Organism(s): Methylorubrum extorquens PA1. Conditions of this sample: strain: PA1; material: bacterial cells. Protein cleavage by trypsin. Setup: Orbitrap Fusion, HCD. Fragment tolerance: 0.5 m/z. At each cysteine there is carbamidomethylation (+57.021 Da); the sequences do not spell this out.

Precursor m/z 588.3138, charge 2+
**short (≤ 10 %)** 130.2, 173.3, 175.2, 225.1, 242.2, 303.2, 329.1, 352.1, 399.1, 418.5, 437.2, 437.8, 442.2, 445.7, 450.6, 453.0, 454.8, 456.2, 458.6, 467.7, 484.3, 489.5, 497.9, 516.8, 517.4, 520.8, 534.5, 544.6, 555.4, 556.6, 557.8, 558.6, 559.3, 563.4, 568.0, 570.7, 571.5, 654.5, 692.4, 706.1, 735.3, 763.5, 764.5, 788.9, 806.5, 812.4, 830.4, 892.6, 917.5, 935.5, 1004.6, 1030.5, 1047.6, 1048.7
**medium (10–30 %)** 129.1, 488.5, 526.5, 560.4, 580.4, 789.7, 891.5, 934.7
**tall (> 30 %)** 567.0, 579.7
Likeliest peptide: KLQAEMEK[+43.0058]R
Confidence in the match: 0.65
Precursor neutral mass: 1174.613 Da
Ions assigned:
y1	175.2
y6	806.5
y7	934.7
y8	1047.6
b2	242.2
b7	830.4
y7-NH3	917.5
y8-NH3	1030.5
b2-NH3	225.1
b7-H2O	812.4
p-H2O++	579.7
y7 isotope	935.5
y8 isotope	1048.7